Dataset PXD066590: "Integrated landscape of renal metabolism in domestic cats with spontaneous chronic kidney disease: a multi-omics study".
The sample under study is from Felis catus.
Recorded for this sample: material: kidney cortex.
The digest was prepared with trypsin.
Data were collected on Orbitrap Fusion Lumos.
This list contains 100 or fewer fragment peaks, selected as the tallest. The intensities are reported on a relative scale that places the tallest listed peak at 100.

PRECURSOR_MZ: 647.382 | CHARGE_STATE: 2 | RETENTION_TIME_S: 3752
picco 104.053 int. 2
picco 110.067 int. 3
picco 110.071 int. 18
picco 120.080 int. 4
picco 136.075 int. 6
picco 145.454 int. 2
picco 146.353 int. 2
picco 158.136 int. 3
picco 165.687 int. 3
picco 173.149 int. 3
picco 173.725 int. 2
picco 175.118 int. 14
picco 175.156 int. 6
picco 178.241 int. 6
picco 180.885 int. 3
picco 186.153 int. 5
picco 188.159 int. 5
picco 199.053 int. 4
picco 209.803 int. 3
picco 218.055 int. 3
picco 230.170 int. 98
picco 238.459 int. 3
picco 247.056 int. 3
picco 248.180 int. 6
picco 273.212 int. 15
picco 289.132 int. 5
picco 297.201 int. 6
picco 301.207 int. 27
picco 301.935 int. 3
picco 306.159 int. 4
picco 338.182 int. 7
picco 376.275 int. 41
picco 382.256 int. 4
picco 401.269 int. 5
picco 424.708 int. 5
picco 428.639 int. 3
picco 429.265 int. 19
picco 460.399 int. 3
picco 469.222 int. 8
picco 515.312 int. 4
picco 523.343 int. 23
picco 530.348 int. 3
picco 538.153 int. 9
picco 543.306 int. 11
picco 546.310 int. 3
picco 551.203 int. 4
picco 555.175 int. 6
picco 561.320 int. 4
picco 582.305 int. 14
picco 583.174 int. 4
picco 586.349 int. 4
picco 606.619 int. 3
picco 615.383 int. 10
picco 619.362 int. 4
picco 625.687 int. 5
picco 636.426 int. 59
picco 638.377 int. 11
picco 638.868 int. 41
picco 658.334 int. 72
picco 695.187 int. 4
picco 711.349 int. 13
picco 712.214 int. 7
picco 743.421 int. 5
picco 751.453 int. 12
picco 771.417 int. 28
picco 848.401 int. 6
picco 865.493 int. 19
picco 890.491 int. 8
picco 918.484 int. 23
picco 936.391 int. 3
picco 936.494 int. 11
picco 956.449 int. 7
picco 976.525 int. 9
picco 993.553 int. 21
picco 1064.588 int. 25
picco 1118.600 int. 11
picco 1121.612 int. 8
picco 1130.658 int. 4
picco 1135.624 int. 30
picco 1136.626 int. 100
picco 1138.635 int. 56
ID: [TMT6plex]-AQNDLFK[TMT6plex]
Posterior probability: 0.99
Other contenders: n/a
Modified residues: a TMT 6/10/11-plex tag on the N-terminus and a TMT 6/10/11-plex tag on K7
Theoretical neutral mass: 1292.7494 Da
Bond coverage: 6 of 6
Measured neutral mass: 1292.749 Da
Order not shown by the fragments: none
Marked peaks: y1 at 376.275, y2 at 523.343, y3 at 636.426, y4 at 751.453, y5 at 865.493, y6 at 993.553, b1 at 301.207, b2 at 429.265, b3 at 543.306, b4 at 658.334, b5 at 771.417, b6 at 918.484, y6-NH3 at 976.525, a1 at 273.212, a2 at 401.269, a3 at 515.312, a5 at 743.421, a6 at 890.491, parent-H2O 2+ at 638.377, parent-NH3 2+ at 638.868, imm. F at 120.080, whole tag at 230.170